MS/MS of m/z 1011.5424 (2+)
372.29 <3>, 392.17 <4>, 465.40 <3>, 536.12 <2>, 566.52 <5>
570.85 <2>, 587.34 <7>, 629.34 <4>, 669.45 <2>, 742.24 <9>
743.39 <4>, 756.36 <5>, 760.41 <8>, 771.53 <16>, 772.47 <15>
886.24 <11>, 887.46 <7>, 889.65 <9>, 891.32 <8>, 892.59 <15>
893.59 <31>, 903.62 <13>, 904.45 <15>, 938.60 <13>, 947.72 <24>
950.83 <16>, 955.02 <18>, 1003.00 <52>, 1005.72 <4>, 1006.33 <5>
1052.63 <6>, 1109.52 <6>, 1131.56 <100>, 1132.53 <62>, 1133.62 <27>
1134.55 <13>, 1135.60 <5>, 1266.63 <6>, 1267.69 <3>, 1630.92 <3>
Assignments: 392.17 y4, 1266.63 y13, 904.45 y18^2+, 947.72 y19^2+ +S, 669.45 b6, 756.36 b7 +S, 1052.63 b10 +PAQ, 1109.52 b11 +G, 1630.92 b16, 372.29 a4, 938.60 b19^2+ or y19-H2O^2+, 1003.00 p-H2O^2+, 1267.69 y13 13C
What it could be:
  KSPSRLSPAQGPPQAQSSAK, probability 0.90
Precursor mass error: +2.4 ppm; Share of listed intensity explained: 25%; Bond coverage: 7 of 19; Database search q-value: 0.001; Source protein: WD repeat-containing protein 91 (Wdr91, Q7TMQ7); Protein's organism: Mus musculus

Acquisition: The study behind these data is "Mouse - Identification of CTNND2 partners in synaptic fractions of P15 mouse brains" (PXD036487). The sample analysed here came from Mus musculus. Experimental condition: strain: Swiss; material: brain synaptic membrane fraction; time: postnatal day 15. The enzyme used for digestion was trypsin. The fragmentation method was HCD, and the measurements were made on Orbitrap Fusion. Fragment masses are of low resolution, good to about 0.5 m/z.